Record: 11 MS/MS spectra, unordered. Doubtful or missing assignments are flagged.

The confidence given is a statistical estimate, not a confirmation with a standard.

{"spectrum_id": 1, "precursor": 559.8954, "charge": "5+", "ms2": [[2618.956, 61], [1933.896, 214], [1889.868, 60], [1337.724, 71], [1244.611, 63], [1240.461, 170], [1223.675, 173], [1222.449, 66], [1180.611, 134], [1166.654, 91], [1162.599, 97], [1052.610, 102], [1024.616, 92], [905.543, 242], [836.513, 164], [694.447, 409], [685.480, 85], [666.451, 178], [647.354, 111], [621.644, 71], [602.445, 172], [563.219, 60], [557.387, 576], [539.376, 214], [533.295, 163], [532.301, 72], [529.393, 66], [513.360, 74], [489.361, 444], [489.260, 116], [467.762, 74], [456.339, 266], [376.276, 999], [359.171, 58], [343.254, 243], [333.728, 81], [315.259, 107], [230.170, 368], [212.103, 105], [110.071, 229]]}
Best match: (tmt)-IITHPNFNGNTLDNDIM(ox)LIK(tmt) with a calcium ion in place of two protons (+37.947 Da) (unlocalised)
Confidence in the match: probable
Lower-ranked matches: none in contention
Species: Sus scrofa
Interpreted peaks: {"110.071": "imm H", "212.103": "int(PN)", "230.170": "tag ion", "315.259": "a1", "343.254": "b1", "359.171": "int(PNF)", "376.276": "y1", "456.339": "b2", "489.361": "y2", "529.393": "a3", "539.376": "b3-18", "557.387": "b3", "602.445": "y3", "666.451": "a4", "685.480": "y4-64", "694.447": "b4", "905.543": "b6", "1024.616": "a7", "1052.610": "b7", "1166.654": "b8", "1180.611": "y8-64", "1223.675": "b9", "1244.611": "y8", "1337.724": "b10", "1933.896": "b15"}

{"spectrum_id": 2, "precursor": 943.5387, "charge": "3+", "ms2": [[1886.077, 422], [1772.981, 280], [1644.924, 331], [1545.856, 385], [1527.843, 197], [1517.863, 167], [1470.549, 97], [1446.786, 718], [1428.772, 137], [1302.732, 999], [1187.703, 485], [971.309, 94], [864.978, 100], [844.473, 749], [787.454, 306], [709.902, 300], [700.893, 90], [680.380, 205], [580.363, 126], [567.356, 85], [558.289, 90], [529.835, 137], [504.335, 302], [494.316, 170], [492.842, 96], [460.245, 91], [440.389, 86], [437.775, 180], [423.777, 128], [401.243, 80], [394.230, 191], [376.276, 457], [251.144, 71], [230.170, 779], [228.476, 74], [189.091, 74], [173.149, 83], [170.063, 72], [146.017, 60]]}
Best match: (tmt)-TK(tmt)GELAEN(deam)GSVVQLVGPGEQK(tmt)
Confidence in the match: confident
Lower-ranked matches: none in contention
Elemental formula: C115[13C]12H213N28[15N]3O40; Precursor mass error: +1.5 ppm; Species: Canis lupus; Order not shown by the fragments: T1-E4, P17-E19
Interpreted peaks: {"230.170": "tag ion", "376.276": "y1", "394.230": "y5(2+)", "437.775": "b4(2+)", "494.316": "b5(2+)", "504.335": "y2", "529.835": "b6(2+)", "680.380": "b9(2+)", "787.454": "y5", "844.473": "y6", "1187.703": "b7", "1302.732": "b8", "1428.772": "b10-18", "1446.786": "b10", "1517.863": "a11", "1527.843": "b11-18", "1545.856": "b11", "1644.924": "b12", "1772.981": "b13", "1886.077": "b14"}

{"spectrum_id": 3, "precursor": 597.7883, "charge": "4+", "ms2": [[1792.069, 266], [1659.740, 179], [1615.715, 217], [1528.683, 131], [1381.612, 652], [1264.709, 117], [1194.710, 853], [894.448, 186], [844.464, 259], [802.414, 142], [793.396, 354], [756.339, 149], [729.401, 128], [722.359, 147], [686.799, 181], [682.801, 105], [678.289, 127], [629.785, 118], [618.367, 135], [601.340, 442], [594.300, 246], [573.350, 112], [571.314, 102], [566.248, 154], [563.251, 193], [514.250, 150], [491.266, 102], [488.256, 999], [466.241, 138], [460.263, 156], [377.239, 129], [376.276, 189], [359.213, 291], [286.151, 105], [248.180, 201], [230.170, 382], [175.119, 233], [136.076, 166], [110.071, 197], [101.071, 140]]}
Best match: (tmt)-EELQSGVDAANITAQQYQR with a calcium ion in place of two protons (+37.947 Da) (unlocalised)
Confidence in the match: probable
Lower-ranked matches: none in contention
Species: Canis lupus
Interpreted peaks: {"101.071": "imm Q", "136.076": "imm Y", "175.119": "y1", "230.170": "tag ion", "286.151": "y2-17", "359.213": "b1", "460.263": "a2", "466.241": "y3", "488.256": "b2", "573.350": "a3", "594.300": "y4", "601.340": "b3", "722.359": "y5", "729.401": "b4", "793.396": "y6", "894.448": "y7", "1381.612": "b11", "1659.740": "y15"}

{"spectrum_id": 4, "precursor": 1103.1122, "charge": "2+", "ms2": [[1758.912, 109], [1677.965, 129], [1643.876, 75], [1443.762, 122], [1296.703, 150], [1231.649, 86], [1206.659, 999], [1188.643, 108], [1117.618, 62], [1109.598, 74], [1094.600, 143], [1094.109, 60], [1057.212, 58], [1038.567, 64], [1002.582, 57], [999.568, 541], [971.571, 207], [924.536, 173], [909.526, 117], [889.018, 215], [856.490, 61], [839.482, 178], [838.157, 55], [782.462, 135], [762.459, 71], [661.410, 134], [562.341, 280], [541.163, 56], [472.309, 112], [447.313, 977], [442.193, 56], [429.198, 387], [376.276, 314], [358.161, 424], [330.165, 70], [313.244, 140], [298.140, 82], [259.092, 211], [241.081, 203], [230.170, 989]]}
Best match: (tmt)-TGVAVNK(succ)PAEFTVDAK(tmt)
Confidence in the match: likely
Lower-ranked matches: none in contention
Interpreted peaks: {"230.170": "tag ion", "298.140": "int(PAE)", "376.276": "y1", "447.313": "y2", "562.341": "y3", "661.410": "y4", "762.459": "y5", "909.526": "y6", "971.571": "a7", "999.568": "b7", "1038.567": "y7", "1094.109": "prec-18(2+)", "1094.600": "prec-17(2+)", "1109.598": "y8", "1188.643": "y9-18", "1206.659": "y9", "1296.703": "b10", "1443.762": "b11", "1643.876": "b13", "1758.912": "b14"}

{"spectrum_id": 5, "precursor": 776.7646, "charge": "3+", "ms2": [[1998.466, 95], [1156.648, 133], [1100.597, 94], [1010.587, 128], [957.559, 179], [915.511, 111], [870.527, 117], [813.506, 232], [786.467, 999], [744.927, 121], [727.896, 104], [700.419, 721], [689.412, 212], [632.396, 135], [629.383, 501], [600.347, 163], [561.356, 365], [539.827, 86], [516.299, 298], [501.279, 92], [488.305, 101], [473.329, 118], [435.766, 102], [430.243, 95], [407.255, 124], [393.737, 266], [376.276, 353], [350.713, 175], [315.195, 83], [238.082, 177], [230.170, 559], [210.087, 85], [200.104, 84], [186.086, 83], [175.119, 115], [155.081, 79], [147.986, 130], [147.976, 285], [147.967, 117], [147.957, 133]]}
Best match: (tmt)-TNAIALGSAQAGQEPGAGQK(tmt) picked at isotope +1
Confidence in the match: confident
Lower-ranked matches: none in contention
Elemental formula: C93[13C]8H169N27[15N]2O33; Species: Canis lupus; Order not shown by the fragments: T1-A3, A9-Q10, G12-Q13, G18-Q19
Interpreted peaks: {"155.081": "int(PG)", "186.086": "int(NA)", "200.104": "int(AQ)", "230.170": "tag ion", "376.276": "y1", "393.737": "y6(2+)", "488.305": "a3", "516.299": "b3", "561.356": "y3", "629.383": "b4", "632.396": "y4", "689.412": "y5", "700.419": "b5", "786.467": "y6", "813.506": "b6", "870.527": "b7", "915.511": "y7", "957.559": "b8", "1010.587": "b9-18", "1100.597": "y9", "1156.648": "b10"}

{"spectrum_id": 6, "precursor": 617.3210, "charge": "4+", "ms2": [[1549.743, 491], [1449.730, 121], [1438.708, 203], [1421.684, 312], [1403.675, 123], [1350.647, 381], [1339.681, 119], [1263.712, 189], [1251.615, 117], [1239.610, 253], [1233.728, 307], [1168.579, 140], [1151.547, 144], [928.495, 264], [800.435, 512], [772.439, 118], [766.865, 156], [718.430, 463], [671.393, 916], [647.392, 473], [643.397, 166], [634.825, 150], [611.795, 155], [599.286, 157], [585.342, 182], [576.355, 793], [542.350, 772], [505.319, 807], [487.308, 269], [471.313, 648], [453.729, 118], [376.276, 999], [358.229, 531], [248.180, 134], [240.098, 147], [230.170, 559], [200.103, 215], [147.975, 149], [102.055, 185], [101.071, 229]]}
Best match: no reliable match

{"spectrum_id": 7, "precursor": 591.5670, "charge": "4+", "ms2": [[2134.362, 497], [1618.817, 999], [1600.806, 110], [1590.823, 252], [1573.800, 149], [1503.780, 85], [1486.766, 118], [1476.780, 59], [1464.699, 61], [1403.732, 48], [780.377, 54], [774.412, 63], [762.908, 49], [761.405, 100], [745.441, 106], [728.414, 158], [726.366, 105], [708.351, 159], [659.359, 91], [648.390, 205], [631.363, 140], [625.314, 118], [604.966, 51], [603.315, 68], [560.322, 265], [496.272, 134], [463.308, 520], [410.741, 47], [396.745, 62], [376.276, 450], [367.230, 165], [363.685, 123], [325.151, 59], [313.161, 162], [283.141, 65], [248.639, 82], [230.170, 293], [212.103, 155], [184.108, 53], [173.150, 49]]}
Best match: (tmt)-HEETLGH(ox)RPTTNPNASK(tmt)
Confidence in the match: likely
Lower-ranked matches: none in contention
Interpreted peaks: {"184.108": "int(NP-28)", "212.103": "int(NP)", "230.170": "tag ion", "248.639": "b2(2+)", "283.141": "int(PNA)", "313.161": "b3(2+)", "363.685": "b4(2+)", "367.230": "b1", "376.276": "y1", "463.308": "y2", "496.272": "b2", "603.315": "b8(2+)", "625.314": "b3", "631.363": "y4-17", "648.390": "y4", "708.351": "b4-18", "726.366": "b4", "728.414": "y5-17", "745.441": "y5", "762.908": "y12(2+)", "1403.732": "b10", "1486.766": "b11-18", "1590.823": "a12", "1600.806": "b12-18", "1618.817": "b12"}

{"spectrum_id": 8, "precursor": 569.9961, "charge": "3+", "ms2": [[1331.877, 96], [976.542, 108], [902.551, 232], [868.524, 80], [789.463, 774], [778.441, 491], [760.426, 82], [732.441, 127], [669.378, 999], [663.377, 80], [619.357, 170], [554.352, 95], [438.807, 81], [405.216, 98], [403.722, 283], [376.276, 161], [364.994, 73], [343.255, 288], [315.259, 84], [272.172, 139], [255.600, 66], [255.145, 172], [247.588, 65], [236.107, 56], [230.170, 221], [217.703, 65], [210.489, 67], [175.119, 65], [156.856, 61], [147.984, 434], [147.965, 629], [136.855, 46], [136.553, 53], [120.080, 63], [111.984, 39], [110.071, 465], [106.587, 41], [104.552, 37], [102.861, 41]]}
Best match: (tmt)-LPNN(deam)HIGISFIPR
Confidence in the match: probable
Lower-ranked matches: none in contention
Elemental formula: C76[13C]4H127N20[15N]O20; Precursor mass error: -0.4 ppm; Species: Canis lupus; Order not shown by the fragments: P2-N3, S9-I11
Interpreted peaks: {"110.071": "imm H", "120.080": "imm F", "175.119": "y1", "230.170": "tag ion", "255.145": "y2-17", "272.172": "y2", "315.259": "a1", "343.255": "b1", "403.722": "b5(2+)", "405.216": "int(GISF)", "554.352": "b3", "619.357": "y5", "669.378": "b4", "732.441": "y6", "789.463": "y7", "902.551": "y8", "976.542": "b7"}

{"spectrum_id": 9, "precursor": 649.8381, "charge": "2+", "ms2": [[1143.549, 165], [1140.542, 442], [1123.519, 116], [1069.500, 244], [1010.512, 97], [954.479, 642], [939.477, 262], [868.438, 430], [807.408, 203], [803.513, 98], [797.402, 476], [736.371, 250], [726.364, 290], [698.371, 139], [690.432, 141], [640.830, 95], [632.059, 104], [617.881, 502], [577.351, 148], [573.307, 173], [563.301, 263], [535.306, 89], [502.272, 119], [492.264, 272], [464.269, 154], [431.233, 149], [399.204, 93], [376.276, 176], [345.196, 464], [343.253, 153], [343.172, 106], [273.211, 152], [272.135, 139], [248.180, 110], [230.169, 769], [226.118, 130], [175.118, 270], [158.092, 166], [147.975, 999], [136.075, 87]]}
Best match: (tmt)-DFAYAAAAGGR
Confidence in the match: confident
Lower-ranked matches: none in contention
Elemental formula: C55[13C]4H88N15[15N]O17; Precursor mass error: -0.1 ppm; Order not shown by the fragments: none
Interpreted peaks: {"136.075": "imm Y", "158.092": "y1-17", "175.118": "y1", "230.169": "tag ion", "272.135": "y3-17", "343.172": "y4-17", "345.196": "b1", "431.233": "y5", "464.269": "a2", "492.264": "b2", "502.272": "y6", "535.306": "a3", "563.301": "b3", "573.307": "y7", "640.830": "prec-18(2+)", "698.371": "a4", "726.364": "b4", "736.371": "y8", "797.402": "b5", "807.408": "y9", "868.438": "b6", "939.477": "b7", "954.479": "y10", "1010.512": "b8"}

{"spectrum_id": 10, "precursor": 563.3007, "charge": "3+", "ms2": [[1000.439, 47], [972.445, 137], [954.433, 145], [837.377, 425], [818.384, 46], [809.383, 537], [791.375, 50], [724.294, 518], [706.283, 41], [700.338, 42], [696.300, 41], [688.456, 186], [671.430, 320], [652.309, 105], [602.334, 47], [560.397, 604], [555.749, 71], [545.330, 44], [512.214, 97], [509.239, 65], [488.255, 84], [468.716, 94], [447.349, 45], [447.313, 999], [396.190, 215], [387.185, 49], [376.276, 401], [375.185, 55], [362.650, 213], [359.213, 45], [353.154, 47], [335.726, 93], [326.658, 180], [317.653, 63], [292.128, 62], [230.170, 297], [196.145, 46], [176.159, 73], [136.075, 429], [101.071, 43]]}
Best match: (tmt)-EEPDIYQIAK(tmt) with an aluminium ion in place of three protons (+23.958 Da) (unlocalised)
Confidence in the match: probable
Lower-ranked matches: none in contention
Species: Canis lupus
Interpreted peaks: {"101.071": "imm Q", "136.075": "imm Y", "230.170": "tag ion", "292.128": "int(YQ)", "359.213": "b1", "376.276": "y1", "447.313": "y2", "512.214": "b2", "560.397": "y3", "671.430": "y4-17", "688.456": "y4", "696.300": "a4", "706.283": "b4-18", "724.294": "b4", "809.383": "a5", "837.377": "b5", "972.445": "a6", "1000.439": "b6"}

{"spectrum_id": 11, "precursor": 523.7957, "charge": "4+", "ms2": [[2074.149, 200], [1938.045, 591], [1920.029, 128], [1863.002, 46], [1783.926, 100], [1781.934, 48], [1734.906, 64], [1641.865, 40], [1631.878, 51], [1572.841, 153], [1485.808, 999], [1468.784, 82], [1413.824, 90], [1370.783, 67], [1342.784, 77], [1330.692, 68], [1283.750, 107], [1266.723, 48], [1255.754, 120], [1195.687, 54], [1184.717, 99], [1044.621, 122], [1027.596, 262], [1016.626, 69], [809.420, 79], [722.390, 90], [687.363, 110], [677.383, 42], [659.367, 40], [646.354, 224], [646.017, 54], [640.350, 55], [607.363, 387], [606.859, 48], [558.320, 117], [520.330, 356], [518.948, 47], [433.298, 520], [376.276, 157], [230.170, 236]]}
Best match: (tmt)-GRDEK(tmt)PAASDSSGK(tmt)
Confidence in the match: confident
Lower-ranked matches: none in contention
Elemental formula: C79[13C]12H153N22[15N]3O30; Precursor mass error: +0.4 ppm; Cleavage: one end was not made by the enzyme; Order not shown by the fragments: G1-D3, P6-A7
Interpreted peaks: {"230.170": "tag ion", "376.276": "y1", "433.298": "y2", "520.330": "y3", "558.320": "b3", "606.859": "b7(2+)", "607.363": "y4", "659.367": "a4", "677.383": "b9-17(2+)", "687.363": "b4", "722.390": "y5", "809.420": "y6", "1016.626": "a5", "1027.596": "b5-17", "1044.621": "b5", "1195.687": "b7-17", "1255.754": "a8", "1266.723": "b8-17", "1283.750": "b8", "1342.784": "a9", "1370.783": "b9", "1468.784": "b10-17", "1485.808": "b10", "1572.841": "b11", "1631.878": "y12-18", "1641.865": "b12-18"}

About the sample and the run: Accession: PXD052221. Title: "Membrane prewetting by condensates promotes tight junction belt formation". The biological source of the sample is Canis lupus familiaris. APEX2 biotin-phenol labelling, SP3 digestion with trypsin, TMT10plex labelling, high-pH fractionation into 6 fractions, nanoLC on Orbitrap Fusion Lumos, data-dependent acquisition. Proteolytic enzyme: trypsin. Tandem mass spectra were obtained on Orbitrap Fusion Lumos.